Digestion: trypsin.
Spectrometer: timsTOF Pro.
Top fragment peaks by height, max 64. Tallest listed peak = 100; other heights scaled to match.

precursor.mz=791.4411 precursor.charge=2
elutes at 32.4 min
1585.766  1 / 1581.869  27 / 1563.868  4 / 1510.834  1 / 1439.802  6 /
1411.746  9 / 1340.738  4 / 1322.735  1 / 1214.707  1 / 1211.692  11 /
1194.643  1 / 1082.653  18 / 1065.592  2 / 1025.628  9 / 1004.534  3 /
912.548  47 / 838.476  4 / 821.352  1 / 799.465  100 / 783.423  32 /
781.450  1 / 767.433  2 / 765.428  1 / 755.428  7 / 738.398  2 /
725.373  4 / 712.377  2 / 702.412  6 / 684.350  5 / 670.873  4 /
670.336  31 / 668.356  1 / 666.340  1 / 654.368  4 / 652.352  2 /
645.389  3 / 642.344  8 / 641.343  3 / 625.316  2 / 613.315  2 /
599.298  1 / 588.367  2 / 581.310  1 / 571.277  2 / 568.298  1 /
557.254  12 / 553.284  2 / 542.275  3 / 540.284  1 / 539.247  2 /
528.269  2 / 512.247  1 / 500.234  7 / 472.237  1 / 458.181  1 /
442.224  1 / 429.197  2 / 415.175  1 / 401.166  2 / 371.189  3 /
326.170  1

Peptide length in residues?
Peptide length = 17 residues.

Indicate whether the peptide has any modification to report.
No, none.

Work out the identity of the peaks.
371.189  b4
429.197  internal AVEE
472.237  a5
500.234  b5
539.247  b6-H2O
557.254  b6
588.367  y6
642.344  a7
645.389  y7
670.336  b7
670.873  y14^2
702.412  y8
755.428  a8
781.450  y9-H2O
783.423  b8
799.465  y9
912.548  y10
1025.628  y11
1082.653  y12
1211.692  y13
1322.735  y14-H2O
1340.738  y14
1439.802  y15
1510.834  y16
1581.869  parent

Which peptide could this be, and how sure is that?
AAVEEGILPGGGTGLLK (0.99)